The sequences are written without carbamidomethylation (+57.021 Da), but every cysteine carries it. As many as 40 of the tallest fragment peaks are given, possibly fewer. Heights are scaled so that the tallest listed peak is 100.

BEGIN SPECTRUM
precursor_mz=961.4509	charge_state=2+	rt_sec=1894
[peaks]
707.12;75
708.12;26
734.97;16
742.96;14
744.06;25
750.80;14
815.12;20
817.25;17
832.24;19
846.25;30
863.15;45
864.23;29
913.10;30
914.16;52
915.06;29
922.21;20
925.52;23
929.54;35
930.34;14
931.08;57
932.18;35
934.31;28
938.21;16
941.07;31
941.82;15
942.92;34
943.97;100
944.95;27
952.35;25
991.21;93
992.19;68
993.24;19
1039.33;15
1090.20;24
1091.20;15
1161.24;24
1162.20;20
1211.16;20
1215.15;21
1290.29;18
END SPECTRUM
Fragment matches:
* 707.12 = y8
* 863.15 = y10 +GV
* 934.31 = y11 +A
* 991.21 = y12 +G
* 1090.20 = y13 +V
* 1161.24 = y14 +A
* 1290.29 = y15 +E
* 846.25 = y19^2
* 832.24 = b8
* 931.08 = b9 +V
* 1215.15 = b13
* 742.96 = b7-H2O
* 744.06 = b7-NH3
* 815.12 = b8-NH3
* 913.10 = b9-H2O
* 914.16 = b9-NH3
* 952.35 = prec-H2O^2
* 708.12 = y8+i
* 864.23 = y10+i
* 915.06 = b9-NH3+i
* 932.18 = b9+i
* 992.19 = y12+i
* 1091.20 = y13+i
* 1162.20 = y14+i
Proposed sequence: MVGENTEAVGAGVGGGTSSNK
Conf.: 90%
Not ruled out: -
Modifications: none; Theoretical neutral mass: 1920.8847 Da; Mass error: +1.3 ppm; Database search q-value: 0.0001

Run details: Protease: trypsin. Method used for fragmentation: CID. MS2 resolution: low (0.5 m/z tolerance).